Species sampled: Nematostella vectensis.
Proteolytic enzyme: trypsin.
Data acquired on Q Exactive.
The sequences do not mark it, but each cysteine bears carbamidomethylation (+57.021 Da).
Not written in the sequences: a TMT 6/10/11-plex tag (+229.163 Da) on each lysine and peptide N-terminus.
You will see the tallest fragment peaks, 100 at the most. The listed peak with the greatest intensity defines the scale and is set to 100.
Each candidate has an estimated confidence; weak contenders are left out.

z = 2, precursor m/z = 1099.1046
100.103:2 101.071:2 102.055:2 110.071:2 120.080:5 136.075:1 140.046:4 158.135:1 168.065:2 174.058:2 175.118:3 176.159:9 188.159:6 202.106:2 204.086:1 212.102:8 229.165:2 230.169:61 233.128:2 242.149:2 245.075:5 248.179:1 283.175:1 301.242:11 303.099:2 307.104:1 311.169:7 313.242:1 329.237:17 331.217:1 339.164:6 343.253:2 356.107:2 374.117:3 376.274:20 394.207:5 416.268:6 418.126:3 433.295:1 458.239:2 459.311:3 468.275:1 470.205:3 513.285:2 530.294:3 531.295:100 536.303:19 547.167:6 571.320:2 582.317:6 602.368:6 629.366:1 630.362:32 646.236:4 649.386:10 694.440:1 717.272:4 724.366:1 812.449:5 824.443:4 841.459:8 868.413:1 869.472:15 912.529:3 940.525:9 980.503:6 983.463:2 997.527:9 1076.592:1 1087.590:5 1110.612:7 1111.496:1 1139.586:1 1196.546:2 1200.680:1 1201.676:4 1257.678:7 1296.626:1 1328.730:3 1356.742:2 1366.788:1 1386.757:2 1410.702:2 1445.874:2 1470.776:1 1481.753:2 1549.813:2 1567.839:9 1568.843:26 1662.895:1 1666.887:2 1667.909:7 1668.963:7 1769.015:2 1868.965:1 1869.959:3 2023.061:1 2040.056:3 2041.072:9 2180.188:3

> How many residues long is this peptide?
The peptide has 15 residues.

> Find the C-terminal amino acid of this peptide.
Lysine (K).

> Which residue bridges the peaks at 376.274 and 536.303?
The observed gap, 160.029, agrees with the residue mass of cysteine (C) with carbamidomethylation, 160.031.

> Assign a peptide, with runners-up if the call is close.
VSDVPNVFLQGYLCK, probability 99%

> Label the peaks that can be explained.
y1 (376.274), y2 (536.303), y3 (649.386), y4 (812.449), y5 (869.472), y6 (997.527), y7 (1110.612), y8 (1257.678), y9 (1356.742), y10 (1470.776), y11 (1567.839), y14 (1868.965), b1 (329.237), b2 (416.268), b3 (531.295), b4 (630.362), b6 (841.459), b7 (940.525), b8 (1087.590), b9 (1200.680), b10 (1328.730), y6-NH3 (980.503), b3-H2O (513.285), a1 (301.242), a4 (602.368), a7 (912.529), internal PN (212.102), internal LQ (242.149), internal VPN (311.169), internal PNVF (458.239), internal PNVFL (571.320), Q immonium (101.071), F immonium (120.080), Y immonium (136.075), intact tag (230.169)

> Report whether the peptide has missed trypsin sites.
It has none.

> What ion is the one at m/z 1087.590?
At m/z 1087.590 the ion is b8, which denotes the first 8 residues (VSDVPNVF), charge 1+.